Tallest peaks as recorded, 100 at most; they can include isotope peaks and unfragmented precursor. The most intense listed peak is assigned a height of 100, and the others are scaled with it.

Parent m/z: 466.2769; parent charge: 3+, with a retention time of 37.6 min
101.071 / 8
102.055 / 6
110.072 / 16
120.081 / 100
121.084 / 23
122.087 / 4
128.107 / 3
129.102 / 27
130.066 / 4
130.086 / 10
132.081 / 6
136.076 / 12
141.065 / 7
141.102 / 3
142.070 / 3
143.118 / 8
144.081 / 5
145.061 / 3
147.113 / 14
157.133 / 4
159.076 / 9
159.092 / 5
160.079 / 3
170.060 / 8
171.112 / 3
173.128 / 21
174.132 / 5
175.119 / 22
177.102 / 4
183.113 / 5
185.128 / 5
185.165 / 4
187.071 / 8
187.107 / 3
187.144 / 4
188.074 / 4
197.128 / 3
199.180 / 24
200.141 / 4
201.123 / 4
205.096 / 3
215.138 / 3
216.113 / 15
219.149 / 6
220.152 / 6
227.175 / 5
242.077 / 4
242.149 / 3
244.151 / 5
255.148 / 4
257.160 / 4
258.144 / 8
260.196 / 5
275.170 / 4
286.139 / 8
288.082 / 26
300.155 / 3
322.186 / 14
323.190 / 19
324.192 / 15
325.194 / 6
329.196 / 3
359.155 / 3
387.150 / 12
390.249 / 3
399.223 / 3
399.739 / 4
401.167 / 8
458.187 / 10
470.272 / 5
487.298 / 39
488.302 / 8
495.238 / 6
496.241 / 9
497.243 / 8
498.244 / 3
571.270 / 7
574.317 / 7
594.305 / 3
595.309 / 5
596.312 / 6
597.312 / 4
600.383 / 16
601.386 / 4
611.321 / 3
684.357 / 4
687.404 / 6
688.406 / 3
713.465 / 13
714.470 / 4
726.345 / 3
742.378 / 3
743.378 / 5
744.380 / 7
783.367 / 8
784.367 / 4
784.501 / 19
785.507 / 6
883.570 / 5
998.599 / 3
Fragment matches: 175.119 = y1, 199.180 = a2, 227.175 = b2, 244.151 = y4²⁺, 286.139 = int DVA, 387.150 = int D(cam)DV, 390.249 = y3, 399.223 = b3, 401.167 = int ID(cam)D, 458.187 = int D(cam)DVA, 470.272 = y4-NH3, 487.298 = y4, 488.302 = y4 isotope, 496.241 = b4-H2O, 595.309 = b5-H2O, 600.383 = y5, 601.386 = y5 isotope, 684.357 = b6, 713.465 = y6, 714.470 = y6 isotope, 784.501 = y7, 785.507 = y7 isotope, 883.570 = y8, 998.599 = y9
Proposed sequence: IID(cam)DVAILPSKR, low / (cam)-IIDDVAILPSKR, very low
The fragments leave the site open.
Neutral mass: 1395.809 Da

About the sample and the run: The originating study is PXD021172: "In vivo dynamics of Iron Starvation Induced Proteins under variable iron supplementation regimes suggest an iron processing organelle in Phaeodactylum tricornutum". Species: Phaeodactylum tricornutum. The sample: material: cells. For digestion, trypsin was used. MS/MS acquired on Q Exactive Plus.